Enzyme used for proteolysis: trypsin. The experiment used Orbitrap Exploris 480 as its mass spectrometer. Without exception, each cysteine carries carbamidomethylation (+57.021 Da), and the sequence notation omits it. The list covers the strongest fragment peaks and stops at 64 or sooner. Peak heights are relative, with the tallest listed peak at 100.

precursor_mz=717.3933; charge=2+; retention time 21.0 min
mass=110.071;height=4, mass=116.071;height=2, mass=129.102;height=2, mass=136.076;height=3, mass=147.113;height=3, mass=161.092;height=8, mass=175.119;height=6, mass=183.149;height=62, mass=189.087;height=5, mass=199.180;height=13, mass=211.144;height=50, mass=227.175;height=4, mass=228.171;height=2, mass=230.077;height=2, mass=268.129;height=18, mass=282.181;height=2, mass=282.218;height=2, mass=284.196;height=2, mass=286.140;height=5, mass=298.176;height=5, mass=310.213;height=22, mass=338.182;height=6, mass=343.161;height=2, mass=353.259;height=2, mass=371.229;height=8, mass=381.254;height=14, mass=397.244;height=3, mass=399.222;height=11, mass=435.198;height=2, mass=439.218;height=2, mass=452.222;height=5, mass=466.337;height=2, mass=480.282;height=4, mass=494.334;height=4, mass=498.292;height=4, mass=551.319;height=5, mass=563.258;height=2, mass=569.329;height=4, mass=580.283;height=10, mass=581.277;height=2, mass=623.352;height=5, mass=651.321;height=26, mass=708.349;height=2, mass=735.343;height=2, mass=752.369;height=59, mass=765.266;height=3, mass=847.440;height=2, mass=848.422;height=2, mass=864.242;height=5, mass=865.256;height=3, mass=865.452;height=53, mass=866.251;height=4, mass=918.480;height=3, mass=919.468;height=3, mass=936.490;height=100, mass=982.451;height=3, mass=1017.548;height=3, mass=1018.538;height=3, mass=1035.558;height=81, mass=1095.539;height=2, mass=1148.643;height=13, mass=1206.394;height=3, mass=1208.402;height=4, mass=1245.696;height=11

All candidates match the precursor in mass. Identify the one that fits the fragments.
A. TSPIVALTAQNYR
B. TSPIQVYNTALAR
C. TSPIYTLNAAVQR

Answer: A, TSPIVALTAQNYR. Count the b and y ions that match: 17 for A, 8 for B and 8 for C.

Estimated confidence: 99%
Assigned peaks: 936.490 [y8], 1035.558 [y9], 183.149 [internal PI-CO], 752.369 [y6], 865.452 [y7], 211.144 [internal PI], 651.321 [y5], 310.213 [internal PIV], 268.129 [b3-H2O], 1148.643 [y10], 399.222 [b4], 1245.696 [y11], 580.283 [y4], 161.092 [a2], 371.229 [a4], 338.182 [y2], 175.119 [y1], 189.087 [b2], 452.222 [y3], 298.176 [internal SPI], 551.319 [b6-H2O], 623.352 [y11^2], 286.140 [b3], 569.329 [b6], 480.282 [b5-H2O], 498.292 [b5], 494.334 [internal PIVAL], 919.468 [y8-NH3], 136.076 [immonium Y], 918.480 [y8-H2O], 397.244 [internal SPIV], 1018.538 [y9-NH3], 1017.548 [y9-H2O], 735.343 [y6-NH3], 435.198 [y3-NH3], 847.440 [y7-H2O], 563.258 [y4-NH3], 284.196 [internal IVA], 848.422 [y7-NH3]